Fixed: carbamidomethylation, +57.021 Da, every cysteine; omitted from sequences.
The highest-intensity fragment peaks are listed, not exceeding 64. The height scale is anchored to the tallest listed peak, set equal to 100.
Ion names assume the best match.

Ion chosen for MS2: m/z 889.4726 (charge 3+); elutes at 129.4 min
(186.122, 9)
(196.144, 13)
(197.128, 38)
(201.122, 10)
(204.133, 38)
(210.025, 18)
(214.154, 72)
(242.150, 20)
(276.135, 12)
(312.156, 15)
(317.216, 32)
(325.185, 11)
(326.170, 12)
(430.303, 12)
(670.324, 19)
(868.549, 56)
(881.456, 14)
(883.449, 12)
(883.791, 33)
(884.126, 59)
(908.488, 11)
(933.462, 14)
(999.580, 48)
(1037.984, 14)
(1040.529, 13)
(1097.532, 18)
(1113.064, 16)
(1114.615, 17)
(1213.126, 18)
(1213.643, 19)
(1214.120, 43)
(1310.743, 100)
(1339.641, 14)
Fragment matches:
- y2 +GK, 204.133
- y3 +L, 317.216
- y4 +L, 430.303
- y8, 868.549
- y9 +M, 999.580
- y10 +D, 1114.615
- y12 +PV, 1310.743
- y20++, 1113.064
- y22++ +TV, 1213.126
- b2 +QL, 242.150
- y2-H2O, 186.122
- b3-H2O, 325.185
- b3-NH3, 326.170
- b12-NH3, 1339.641
- b12-NH3++, 670.324
- a2, 214.154
- precursor-H2O+++, 883.449
- precursor-NH3+++, 883.791
- int. PV, 197.128
- int. TV, 201.122
- int. PVD, 312.156
- precursor-NH3+++ M+1, 884.126
Possible peptides:
1) QLTVADSHFDNKPVDMPLEVLLGK | probable
Mods: none
Theoretical neutral mass: 2665.3785 Da
Bond coverage: 9 of 23
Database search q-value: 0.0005
Protein's organism: Pseudomonas aeruginosa
Observed mass: 2665.396 Da
Stretches of unproven order: Q1-L2, T3-V4, A5-K12, P13-V14, P17-V20, G23-K24

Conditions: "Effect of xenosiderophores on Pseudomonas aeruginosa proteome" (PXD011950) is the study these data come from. The sample was obtained from Pseudomonas aeruginosa PAO1. Sample conditions: strain: PAO1; material: cell lysate; medium: iron-starvation medium. Cleaved with trypsin. Note that the instrument was Q Exactive.